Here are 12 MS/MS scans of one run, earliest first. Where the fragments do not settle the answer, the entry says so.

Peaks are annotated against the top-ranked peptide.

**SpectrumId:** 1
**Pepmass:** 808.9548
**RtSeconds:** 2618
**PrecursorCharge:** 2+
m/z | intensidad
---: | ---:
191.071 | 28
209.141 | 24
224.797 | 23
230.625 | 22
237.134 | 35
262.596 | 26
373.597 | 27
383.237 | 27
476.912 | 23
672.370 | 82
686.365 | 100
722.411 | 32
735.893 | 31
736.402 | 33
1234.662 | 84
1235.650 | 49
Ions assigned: 383.237 y3, 1234.662 b11, 686.365 b12^2+, 735.893 b13^2+
Suggested sequence: LFNGPIRGEHLHVK
Conf.: tentative, 60%

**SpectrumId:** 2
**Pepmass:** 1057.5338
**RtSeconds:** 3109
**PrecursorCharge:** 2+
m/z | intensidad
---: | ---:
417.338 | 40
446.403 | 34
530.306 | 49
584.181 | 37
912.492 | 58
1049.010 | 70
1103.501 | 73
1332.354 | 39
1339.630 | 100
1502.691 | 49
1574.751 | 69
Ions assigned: 530.306 y5, 1103.501 y10, 1339.630 y12, 1502.691 y13, 912.492 b8, 1049.010 parent-17^2+
Suggested sequence: KIAEVAYHVNQDTDNIGAR
Conf.: fairly confident, 90%
Elemental formula: C90H144N28O31
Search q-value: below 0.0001
Order not shown by the fragments: K1-A6, N10-D14, N15-R19

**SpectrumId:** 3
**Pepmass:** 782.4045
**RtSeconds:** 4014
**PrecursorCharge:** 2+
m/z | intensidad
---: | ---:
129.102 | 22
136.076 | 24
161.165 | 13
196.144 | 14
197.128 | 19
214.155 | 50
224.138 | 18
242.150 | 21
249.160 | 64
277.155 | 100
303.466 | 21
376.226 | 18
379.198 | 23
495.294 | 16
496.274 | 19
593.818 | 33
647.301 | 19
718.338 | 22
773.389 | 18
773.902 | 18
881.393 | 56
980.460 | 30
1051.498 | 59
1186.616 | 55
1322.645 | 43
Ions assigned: 647.301 y5, 718.338 y6, 881.393 y7, 980.460 y8, 1051.498 y9, 1322.645 y12, 242.150 b2, 129.102 y1-18, 224.138 b2-18, 495.294 b5-18, 496.274 b5-17, 214.155 a2, 773.389 parent-18^2+, 773.902 parent-17^2+, 136.076 imm(Y)
Suggested sequence: QIATVAVYAEDQQK
Conf.: fairly confident, 90%
Elemental formula: C68H110N18O24
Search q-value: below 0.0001
Order not shown by the fragments: Q1-I2, A3-V5, E10-K14

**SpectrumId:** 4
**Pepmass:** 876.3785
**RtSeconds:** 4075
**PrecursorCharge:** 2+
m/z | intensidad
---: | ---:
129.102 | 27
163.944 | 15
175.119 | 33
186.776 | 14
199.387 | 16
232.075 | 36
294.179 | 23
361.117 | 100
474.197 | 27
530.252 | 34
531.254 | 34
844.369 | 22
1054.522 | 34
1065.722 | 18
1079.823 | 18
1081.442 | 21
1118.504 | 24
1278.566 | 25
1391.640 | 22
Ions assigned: 294.179 y2, 531.254 y9^2+, 1278.566 y11, 1391.640 y12, 232.075 b2, 361.117 b3, 474.197 b4, 129.102 y1-18, 1054.522 y10-64
Suggested sequence: C[+57.0215]AELC[+57.0215]GPSHALM[+15.9949]DFK
Conf.: fairly confident, 90%
Elemental formula: C73H114N20O24S3
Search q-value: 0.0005
Order not shown by the fragments: C1-A2, C5-G6, P7-D13, F14-K15

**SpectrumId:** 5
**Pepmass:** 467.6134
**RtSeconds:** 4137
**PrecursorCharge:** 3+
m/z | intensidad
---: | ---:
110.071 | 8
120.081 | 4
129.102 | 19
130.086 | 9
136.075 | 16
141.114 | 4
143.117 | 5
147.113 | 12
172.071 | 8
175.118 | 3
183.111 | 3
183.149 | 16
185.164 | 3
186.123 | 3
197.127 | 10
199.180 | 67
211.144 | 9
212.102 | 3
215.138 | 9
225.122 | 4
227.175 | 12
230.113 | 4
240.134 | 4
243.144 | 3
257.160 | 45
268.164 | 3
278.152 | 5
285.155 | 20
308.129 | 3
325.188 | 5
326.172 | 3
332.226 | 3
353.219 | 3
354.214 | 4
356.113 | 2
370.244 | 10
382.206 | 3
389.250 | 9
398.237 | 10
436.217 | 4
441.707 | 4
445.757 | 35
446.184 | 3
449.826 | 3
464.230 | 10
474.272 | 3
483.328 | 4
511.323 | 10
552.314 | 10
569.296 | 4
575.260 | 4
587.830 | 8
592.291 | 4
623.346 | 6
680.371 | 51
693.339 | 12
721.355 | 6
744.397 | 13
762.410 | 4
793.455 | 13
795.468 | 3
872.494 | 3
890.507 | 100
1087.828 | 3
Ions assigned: 147.113 y1, 332.226 y3, 389.250 y4, 552.314 y5, 623.346 y6, 680.371 y7, 793.455 y8, 890.507 y9, 445.757 y9^2+, 587.830 y13^2+, 227.175 b2, 398.237 b5, 511.323 b6, 129.102 y1-18, 130.086 y1-17, 199.180 a2, 370.244 a5, 483.328 a6, 172.071 int(GGG), 183.149 int(LP-28), 186.123 int(GK), 211.144 int(LP), 243.144 int(GGK), 268.164 int(GLP), 285.155 int(IGGG), 325.188 int(GGLP), 136.075 imm(Y)
Suggested sequence: IIGGGLPIGAYGGKK
Conf.: confident, 99%
Elemental formula: C65H109N17O17
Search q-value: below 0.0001
Order not shown by the fragments: G13-K14

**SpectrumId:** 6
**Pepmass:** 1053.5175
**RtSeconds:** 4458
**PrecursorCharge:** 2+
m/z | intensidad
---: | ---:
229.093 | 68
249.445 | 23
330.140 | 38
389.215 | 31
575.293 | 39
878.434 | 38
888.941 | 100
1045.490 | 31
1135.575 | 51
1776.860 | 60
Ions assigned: 389.215 y3, 575.293 y4, 1135.575 y9, 1776.860 y15, 888.941 y15^2+, 229.093 b2, 330.140 b3
Suggested sequence: NNTPSTNEIKEGFVWNQK
Conf.: fairly confident, 90%
Elemental formula: C92H140N26O31
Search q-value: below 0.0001
Order not shown by the fragments: P4-I9, K10-V14, N16-K18

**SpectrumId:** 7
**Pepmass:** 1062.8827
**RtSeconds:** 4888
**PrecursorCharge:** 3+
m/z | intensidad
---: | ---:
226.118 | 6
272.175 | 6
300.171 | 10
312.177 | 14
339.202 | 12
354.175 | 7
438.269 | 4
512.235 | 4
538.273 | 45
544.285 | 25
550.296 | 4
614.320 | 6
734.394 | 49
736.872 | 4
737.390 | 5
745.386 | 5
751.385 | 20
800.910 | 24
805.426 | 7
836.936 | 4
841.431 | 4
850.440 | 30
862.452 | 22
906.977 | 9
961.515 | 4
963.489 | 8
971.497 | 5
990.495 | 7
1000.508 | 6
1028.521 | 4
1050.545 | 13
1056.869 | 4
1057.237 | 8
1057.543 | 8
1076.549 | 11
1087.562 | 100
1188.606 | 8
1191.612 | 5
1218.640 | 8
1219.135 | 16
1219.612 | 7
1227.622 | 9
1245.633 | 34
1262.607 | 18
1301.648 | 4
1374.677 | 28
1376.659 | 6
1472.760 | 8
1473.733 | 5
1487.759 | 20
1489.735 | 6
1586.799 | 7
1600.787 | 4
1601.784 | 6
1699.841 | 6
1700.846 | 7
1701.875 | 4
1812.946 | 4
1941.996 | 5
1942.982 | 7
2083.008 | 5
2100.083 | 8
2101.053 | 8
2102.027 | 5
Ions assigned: 312.177 y2, 538.273 y4, 734.394 y6, 805.426 y7, 862.452 y8, 990.495 y9, 1087.562 y10, 544.285 y10^2+, 1188.606 y11, 1245.633 y12, 1374.677 y13, 1487.759 y14, 1586.799 y15, 1218.640 y23^2+, 300.171 b2, 614.320 b5, 751.385 b6, 961.515 b8, 1076.549 b9, 1262.607 b11, 1472.760 b13, 736.872 b13^2+, 1600.787 b14, 800.910 b14^2+, 850.440 b15^2+, 1812.946 b16, 906.977 b16^2+, 1941.996 b17, 971.497 b17^2+, 2100.083 b19, 1050.545 b19^2+, 1191.612 b22^2+, 1227.622 y12-18, 841.431 b15-18^2+, 272.175 a2, 1056.869 parent-18^3+, 226.118 int(PQ), 339.202 int(PLQ), 354.175 int(PQGA), 438.269 int(PLQV), 512.235 int(PIDGE), 550.296 int(PQGAPV), 1219.135 y23^2+ 13C, 1601.784 b14 13C
Suggested sequence: IWKGEHPIDGEPLQVIEGTPQGAPVPEHR
Conf.: confident, 99%
Elemental formula: C143H220N40O43
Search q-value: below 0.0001
Order not shown by the fragments: I1-W2, K3-E5, P7-I8, G10-E11, P12-L13, P24-V25, P26-E27, H28-R29

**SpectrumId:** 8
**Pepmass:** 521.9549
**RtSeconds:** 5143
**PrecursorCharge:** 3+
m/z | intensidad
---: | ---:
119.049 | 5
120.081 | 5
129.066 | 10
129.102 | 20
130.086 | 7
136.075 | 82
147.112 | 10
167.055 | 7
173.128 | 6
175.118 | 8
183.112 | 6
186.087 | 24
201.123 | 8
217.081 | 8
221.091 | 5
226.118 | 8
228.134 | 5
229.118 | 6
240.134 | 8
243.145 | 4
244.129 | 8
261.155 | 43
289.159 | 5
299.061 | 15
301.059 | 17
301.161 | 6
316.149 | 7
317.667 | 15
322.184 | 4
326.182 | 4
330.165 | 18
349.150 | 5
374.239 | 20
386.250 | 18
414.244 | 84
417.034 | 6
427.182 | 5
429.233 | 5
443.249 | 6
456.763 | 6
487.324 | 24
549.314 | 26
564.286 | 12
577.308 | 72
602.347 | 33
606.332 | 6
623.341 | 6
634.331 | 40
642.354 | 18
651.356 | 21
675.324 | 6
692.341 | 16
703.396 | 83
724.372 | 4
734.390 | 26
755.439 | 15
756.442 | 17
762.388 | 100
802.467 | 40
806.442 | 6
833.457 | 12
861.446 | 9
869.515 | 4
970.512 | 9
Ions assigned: 147.112 y1, 261.155 y2, 374.239 y3, 487.324 y4, 602.347 y5, 703.396 y6, 802.467 y7, 301.161 b3, 414.244 b4, 577.308 b5, 289.159 b5^2+, 634.331 b6, 317.667 b6^2+, 762.388 b7, 861.446 b8, 129.102 y1-18, 130.086 y1-17, 243.145 y2-18, 244.129 y2-17, 456.763 y8-18^2+, 970.512 y9-17, 623.341 y11-18^2+, 386.250 a4, 549.314 a5, 606.332 a6, 734.390 a7, 833.457 a8, 173.128 int(VT-28), 183.112 int(VT-18), 186.087 int(GQ), 201.123 int(VT), 217.081 int(TD), 221.091 int(YG), 228.134 int(QV), 229.118 int(DL), 316.149 int(VTD), 330.165 int(TDL), 349.150 int(YGQ), 429.233 int(VTDL), 443.249 int(TDLL), 136.075 imm(Y)
Suggested sequence: RSGLYGQVTDLLNK
Conf.: confident, 99%
Elemental formula: C68H114N20O22
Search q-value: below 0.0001
Order not shown by the fragments: R1-G3
Apparently also in the isolation window: LRSVGELLQNQFR, 3+, precursor 520.63. Ions: 175.118 y1, 322.184 y2, 564.286 y4, 642.354 b6, 692.341 y5, 755.439 b7

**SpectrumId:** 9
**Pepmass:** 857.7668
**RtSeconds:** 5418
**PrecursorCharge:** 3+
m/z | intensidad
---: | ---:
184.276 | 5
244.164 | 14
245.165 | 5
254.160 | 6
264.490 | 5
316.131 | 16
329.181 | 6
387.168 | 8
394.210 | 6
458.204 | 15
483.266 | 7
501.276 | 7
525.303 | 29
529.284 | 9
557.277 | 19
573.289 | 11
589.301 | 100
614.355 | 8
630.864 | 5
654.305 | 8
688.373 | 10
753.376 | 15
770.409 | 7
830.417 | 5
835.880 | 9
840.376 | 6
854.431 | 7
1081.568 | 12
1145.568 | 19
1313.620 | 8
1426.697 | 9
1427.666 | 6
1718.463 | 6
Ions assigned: 589.301 y5, 688.373 y6, 1145.568 y11, 573.289 y11^2+, 329.181 b3, 770.409 b7, 1313.620 b12, 1426.697 b13, 525.303 y5-64, 1081.568 y11-64, 654.305 b6-17, 753.376 b7-17, 854.431 b8-17, 316.131 int(PAM[+15.9949]), 387.168 int(PAM[+15.9949]A), 458.204 int(PAM[+15.9949]AA), 557.277 int(PAM[+15.9949]AAV)
Suggested sequence: QSIVENVTQGEQIPAM[+15.9949]AAVPPTM[+15.9949]K
Conf.: fairly confident, 90%
Elemental formula: C109H183N29O38S2
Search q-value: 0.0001
Order not shown by the fragments: Q1-I3, V4-V7, T8-Q12, P14-A18, P20-K24

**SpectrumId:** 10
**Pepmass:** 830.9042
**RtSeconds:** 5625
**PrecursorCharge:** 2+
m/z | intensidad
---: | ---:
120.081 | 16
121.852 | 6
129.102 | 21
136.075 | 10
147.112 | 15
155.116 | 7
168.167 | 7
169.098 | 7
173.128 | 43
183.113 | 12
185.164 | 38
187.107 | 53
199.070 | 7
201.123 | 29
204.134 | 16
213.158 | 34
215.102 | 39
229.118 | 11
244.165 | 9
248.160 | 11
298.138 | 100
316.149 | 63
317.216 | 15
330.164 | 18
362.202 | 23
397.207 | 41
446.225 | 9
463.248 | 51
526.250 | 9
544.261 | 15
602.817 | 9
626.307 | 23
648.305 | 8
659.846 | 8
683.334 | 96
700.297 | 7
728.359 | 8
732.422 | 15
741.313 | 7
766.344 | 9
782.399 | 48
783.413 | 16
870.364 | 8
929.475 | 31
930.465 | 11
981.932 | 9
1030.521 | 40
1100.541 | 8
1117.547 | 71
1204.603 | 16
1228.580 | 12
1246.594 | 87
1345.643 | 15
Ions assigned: 147.112 y1, 248.160 y2, 362.202 y3, 463.248 y4, 626.307 y5, 683.334 y6, 782.399 y7, 929.475 y8, 1030.521 y9, 1117.547 y10, 1246.594 y11, 1345.643 y12, 215.102 b2, 316.149 b3, 544.261 b5, 129.102 y1-18, 446.225 y4-17, 1228.580 y11-18, 298.138 b3-18, 397.207 b4-18, 526.250 b5-18, 187.107 a2, 173.128 int(VT-28), 183.113 int(VT-18), 201.123 int(VT), 229.118 int(VE), 330.164 int(TVE), 120.081 imm(F), 136.075 imm(Y)
Suggested sequence: DVTVESTFVGYTNTK
Conf.: confident, 99%
Elemental formula: C73H113N17O27
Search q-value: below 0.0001
Order not shown by the fragments: D1-V2

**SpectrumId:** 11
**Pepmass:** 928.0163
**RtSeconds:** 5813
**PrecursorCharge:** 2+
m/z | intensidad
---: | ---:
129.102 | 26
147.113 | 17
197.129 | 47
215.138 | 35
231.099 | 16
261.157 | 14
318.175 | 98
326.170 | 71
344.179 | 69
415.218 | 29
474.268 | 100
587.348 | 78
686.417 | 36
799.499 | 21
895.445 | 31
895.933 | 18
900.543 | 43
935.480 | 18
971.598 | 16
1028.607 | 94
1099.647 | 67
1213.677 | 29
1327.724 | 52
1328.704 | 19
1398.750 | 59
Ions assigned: 147.113 y1, 261.157 y3, 318.175 y4, 474.268 y6, 587.348 y7, 686.417 y8, 799.499 y9, 900.543 y10, 971.598 y11, 1028.607 y12, 1099.647 y13, 1213.677 y14, 1327.724 y15, 1398.750 y16, 215.138 b2, 344.179 b3, 129.102 y1-18, 197.129 b2-18, 326.170 b3-18, 415.218 int(TEIA)
Suggested sequence: ITEIANNAGATIVIGVGGGK
Conf.: confident, 99%
Elemental formula: C80H139N23O27
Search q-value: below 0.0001
Order not shown by the fragments: I1-T2, G15-V16

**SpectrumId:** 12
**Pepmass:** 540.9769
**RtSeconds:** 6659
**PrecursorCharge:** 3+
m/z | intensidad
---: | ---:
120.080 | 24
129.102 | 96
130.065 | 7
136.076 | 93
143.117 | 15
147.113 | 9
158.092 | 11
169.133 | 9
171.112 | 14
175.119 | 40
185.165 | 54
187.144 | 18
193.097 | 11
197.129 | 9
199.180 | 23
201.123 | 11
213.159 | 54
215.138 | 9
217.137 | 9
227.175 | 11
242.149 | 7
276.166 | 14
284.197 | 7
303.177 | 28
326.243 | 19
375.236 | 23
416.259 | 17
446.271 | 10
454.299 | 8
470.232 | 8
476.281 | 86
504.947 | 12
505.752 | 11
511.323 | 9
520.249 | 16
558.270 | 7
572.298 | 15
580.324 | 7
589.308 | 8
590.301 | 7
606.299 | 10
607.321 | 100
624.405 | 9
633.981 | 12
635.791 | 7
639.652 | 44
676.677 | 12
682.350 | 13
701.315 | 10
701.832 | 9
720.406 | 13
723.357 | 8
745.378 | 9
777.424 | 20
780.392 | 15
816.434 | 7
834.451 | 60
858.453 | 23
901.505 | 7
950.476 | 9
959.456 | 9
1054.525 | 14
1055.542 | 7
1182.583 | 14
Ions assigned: 175.119 y1, 276.166 y2, 375.236 y3, 476.281 y4, 607.321 y5, 720.406 y6, 777.424 y7, 834.451 y8, 1054.525 y10, 1182.583 y12, 213.159 b2, 326.243 b3, 624.405 b7, 901.505 b10, 158.092 y1-17, 589.308 y5-18, 590.301 y5-17, 816.434 y8-18, 185.165 a2, 143.117 int(LG-28), 171.112 int(LG), 199.180 int(IL-28), 201.123 int(TV), 227.175 int(IL), 242.149 int(LGA), 284.197 int(ILG), 136.076 imm(Y)
Suggested sequence: IVILGAGYGGLMTVTR
Conf.: confident, 99%
Elemental formula: C73H125N19O20S
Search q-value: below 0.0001
Order not shown by the fragments: I1-V2, G5-A6

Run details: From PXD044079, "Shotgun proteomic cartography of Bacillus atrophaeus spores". The sample was taken from Bacillus atrophaeus ATCC 9372. Recorded for this sample: strain: ATCC 9372; material: spores; extract: SDS-PAGE single band, trypsin digest. Digestion protease: trypsin. Tandem mass spectra were obtained on Q Exactive HF.